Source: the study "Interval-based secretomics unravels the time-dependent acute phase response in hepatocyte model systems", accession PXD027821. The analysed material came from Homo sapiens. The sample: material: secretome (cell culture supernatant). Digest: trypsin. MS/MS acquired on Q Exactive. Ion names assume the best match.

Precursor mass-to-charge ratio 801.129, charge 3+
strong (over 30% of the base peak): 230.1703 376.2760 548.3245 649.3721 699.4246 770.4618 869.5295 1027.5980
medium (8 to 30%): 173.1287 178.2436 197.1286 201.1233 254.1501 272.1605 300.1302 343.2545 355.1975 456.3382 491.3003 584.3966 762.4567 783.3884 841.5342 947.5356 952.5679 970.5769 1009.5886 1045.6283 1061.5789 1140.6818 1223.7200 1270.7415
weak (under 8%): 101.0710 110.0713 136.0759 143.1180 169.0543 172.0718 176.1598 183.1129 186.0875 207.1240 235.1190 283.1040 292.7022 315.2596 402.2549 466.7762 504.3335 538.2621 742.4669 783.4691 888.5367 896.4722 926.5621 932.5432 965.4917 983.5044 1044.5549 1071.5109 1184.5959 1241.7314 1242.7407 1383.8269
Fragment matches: Imm-Q (101.0710); int. NG (172.0718); int. VT-CO (173.1287); int. VT-H2O (183.1129); int. GQ (186.0875); int. VT (201.1233); tag ion (230.1703); int. AVT-H2O (254.1501); int. AVT (272.1605); int. NGQ (300.1302); a1+ (315.2596); b1+ (343.2545); y1+ (376.2760); b2+ (456.3382); y2+ (491.3003); y3+ (548.3245); b3+ (584.3966); y4+ (649.3721); b4+ (699.4246); a5+ (742.4669); y5+ (762.4567); b5+ (770.4618); a6+ (841.5342); b6+ (869.5295); y7+ (947.5356); b7-H2O+ (952.5679); b7+ (970.5769); b8-H2O+ (1009.5886); b8+ (1027.5980); y8-NH3+ (1044.5549); y8+ (1061.5789); b9+ (1140.6818); b10-H2O+ (1223.7200); b10+ (1241.7314); b10+ isotope (1242.7407)
Top hit: (+229.16)-LIQDAVTGLTVNGQITGDK(+229.16) 0.99
Theoretical neutral mass: 2400.3630 Da; Matched intensity: 80%; Backbone bonds with an ion: 17 of 18; Source protein: Inter-alpha-trypsin inhibitor heavy chain H3 (ITIH3, Q06033); Location: 679-697; Organism: Homo sapiens